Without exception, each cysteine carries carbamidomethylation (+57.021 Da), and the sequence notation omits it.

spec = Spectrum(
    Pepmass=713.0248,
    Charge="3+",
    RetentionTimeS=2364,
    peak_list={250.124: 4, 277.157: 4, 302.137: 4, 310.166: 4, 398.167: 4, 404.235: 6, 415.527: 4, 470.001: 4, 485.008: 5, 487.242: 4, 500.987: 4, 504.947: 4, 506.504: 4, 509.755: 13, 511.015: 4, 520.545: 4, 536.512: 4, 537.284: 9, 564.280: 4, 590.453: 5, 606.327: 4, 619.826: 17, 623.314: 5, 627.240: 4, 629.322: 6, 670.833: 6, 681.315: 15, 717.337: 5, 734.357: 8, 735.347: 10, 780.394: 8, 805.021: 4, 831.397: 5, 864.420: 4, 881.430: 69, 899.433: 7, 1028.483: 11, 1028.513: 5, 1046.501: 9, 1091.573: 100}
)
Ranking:
* EPKPGQDFFPLTVNYQEK: 0.90
Mods: none; Molecular formula: C99H145N23O30; Theoretical neutral mass: 2136.0528 Da; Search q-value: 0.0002; Residues the ladder does not order: E1-F8, P10-L11, N14-K18
Labelled peaks:
310.166 → b6-H2O^2+
398.167 → PGQD internal
537.284 → y9-H2O^2+
619.826 → y10^2+
623.314 → PKPGQD internal
670.833 → b12-NH3^2+
681.315 → y5
734.357 → b7-H2O
780.394 → y6
864.420 → y7-NH3
881.430 → y7
899.433 → b8
1028.483 → b9-H2O
1046.501 → b9
1091.573 → y9

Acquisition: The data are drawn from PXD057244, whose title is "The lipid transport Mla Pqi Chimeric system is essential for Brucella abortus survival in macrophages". The analysed material came from Brucella abortus. Peptides were produced with trypsin as the protease. Run on timsTOF Pro.